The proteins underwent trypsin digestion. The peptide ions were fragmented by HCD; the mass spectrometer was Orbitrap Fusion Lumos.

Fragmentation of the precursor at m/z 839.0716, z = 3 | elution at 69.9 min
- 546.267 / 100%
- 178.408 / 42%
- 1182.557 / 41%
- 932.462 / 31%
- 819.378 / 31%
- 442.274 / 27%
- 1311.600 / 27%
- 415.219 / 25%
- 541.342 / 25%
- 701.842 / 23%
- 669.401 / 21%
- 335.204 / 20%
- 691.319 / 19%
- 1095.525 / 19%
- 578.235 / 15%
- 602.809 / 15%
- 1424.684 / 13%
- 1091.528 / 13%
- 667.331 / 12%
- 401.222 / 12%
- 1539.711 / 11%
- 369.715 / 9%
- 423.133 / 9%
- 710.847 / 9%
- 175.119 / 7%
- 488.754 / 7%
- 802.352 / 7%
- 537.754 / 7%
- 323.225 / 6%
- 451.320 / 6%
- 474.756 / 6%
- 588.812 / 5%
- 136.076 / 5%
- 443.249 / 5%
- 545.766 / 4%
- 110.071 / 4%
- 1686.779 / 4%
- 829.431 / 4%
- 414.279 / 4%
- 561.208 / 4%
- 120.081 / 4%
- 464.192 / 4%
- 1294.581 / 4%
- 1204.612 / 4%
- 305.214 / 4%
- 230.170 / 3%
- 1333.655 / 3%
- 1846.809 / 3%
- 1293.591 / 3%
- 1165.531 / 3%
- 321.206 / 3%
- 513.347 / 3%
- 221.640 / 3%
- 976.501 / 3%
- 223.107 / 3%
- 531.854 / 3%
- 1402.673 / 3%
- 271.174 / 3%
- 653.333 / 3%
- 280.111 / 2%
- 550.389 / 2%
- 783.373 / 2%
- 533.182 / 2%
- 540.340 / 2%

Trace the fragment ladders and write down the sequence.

For precursor m/z 839.0716 and charge 3+: neutral mass 2514.193 Da.

y series, read from the C-terminus, beginning at water plus a proton (19.018):
y1 175.119: +156.101 = R
y3 464.192: +289.073 = maybe C(+57.02) + E; order not shown
y4 578.235: +114.043 = N
y5 691.319: +113.084 = L/I
y6 819.378: +128.059 = Q
y7 932.462: +113.084 = L/I
y8 1095.525: +163.063 = Y
y9 1182.557: +87.032 = S
y10 1311.600: +129.043 = E
y11 1424.684: +113.084 = L/I
y12 1539.711: +115.027 = D
y13 1686.779: +147.068 = F
y14 1846.809: +160.030 = C(+57.02)
Spacing between the final y ion and MH+: 668.39 = residues not identified by this step

b series, reading in from the N-terminus, initial value a proton (1.007):
b1 442.274: +441.267 = H with the terminal +304.21
b2 541.342: +99.068 = V
b3 669.401: +128.059 = Q
b4 829.431: +160.030 = C(+57.02)
b5 976.501: +147.070 = F
b6 1091.528: +115.027 = D
b7 1204.612: +113.084 = L/I
b8 1333.655: +129.043 = E

Result: [+304.2071]-HVQC[+57.0215]FDLESYLQLN[289.073 Da]R, incomplete where a mass is shown. L stands for leucine or isoleucine, which have the same mass.

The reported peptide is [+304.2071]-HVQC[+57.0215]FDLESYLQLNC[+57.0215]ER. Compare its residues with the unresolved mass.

C[+57.0215]E weighs 289.073, for the gap of 289.073.
Peptide mass: 2514.196 Da (calculated).

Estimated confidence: 0.99
Annotated peaks:
| m/z | ion |
|---|---|
| 110.071 | Imm-H |
| 120.081 | Imm-F |
| 136.076 | Imm-Y |
| 175.119 | y(1) |
| 221.640 | b(1)(2+) |
| 271.174 | b(2)(2+) |
| 305.214 | whole tag |
| 335.204 | b(3)(2+) |
| 414.279 | a(1) |
| 415.219 | b(4)(2+) |
| 423.133 | internal C[+57.0215]FD |
| 442.274 | b(1) |
| 464.192 | y(3) |
| 488.754 | b(5)(2+) |
| 513.347 | a(2) |
| 537.754 | b(6)-NH3(2+) |
| 541.342 | b(2) |
| 546.267 | b(6)(2+) |
| 561.208 | y(4)-NH3 |
| 578.235 | y(4) |
| 602.809 | b(7)(2+) |
| 667.331 | b(8)(2+) |
| 669.401 | b(3) |
| 691.319 | y(5) |
| 701.842 | b(9)-H2O(2+) |
| 710.847 | b(9)(2+) |
| 783.373 | b(10)-H2O(2+) |
| 802.352 | y(6)-NH3 |
| 819.378 | y(6) |
| 829.431 | b(4) |
| 932.462 | y(7) |
| 976.501 | b(5) |
| 1091.528 | b(6) |
| 1095.525 | y(8) |
| 1165.531 | y(9)-NH3 |
| 1182.557 | y(9) |
| 1204.612 | b(7) |
| 1293.591 | y(10)-H2O |
| 1294.581 | y(10)-NH3 |
| 1311.600 | y(10) |
| 1333.655 | b(8) |
| 1402.673 | b(9)-H2O |
| 1424.684 | y(11) |
| 1539.711 | y(12) |
| 1686.779 | y(13) |
| 1846.809 | y(14) |